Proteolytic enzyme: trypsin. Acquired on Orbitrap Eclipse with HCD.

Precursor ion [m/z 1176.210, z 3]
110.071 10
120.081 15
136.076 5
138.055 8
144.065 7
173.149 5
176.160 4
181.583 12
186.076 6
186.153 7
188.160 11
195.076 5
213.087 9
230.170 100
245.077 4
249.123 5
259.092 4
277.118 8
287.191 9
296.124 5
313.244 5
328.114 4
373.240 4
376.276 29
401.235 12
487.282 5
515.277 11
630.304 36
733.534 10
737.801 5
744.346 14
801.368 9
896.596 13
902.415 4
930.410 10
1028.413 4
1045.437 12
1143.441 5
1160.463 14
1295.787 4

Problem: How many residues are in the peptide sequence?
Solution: The peptide has 24 residues.

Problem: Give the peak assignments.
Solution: y1 at 376.276, y2 at 733.534, y3 at 896.596, b1 at 287.191, b2 at 401.235, b3 at 515.277, b4 at 630.304, b5 at 744.346, b6 at 801.368, b7 at 930.410, b8 at 1045.437, b9 at 1160.463, b8-NH3 at 1028.413, b9-NH3 at 1143.441, a2 at 373.240, a3 at 487.282, a7 at 902.415, int. ED at 245.077, int. EF-CO at 249.123, int. EE at 259.092, int. EF at 277.118, imm. F at 120.081, imm. Y at 136.076, tag ion at 230.170

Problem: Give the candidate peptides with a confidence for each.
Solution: [TMT6plex]-GNNDNGEDDET[Phospho]EFEEVEGNNIYK[TMT6plex]K[TMT6plex]
Match confidence: 98%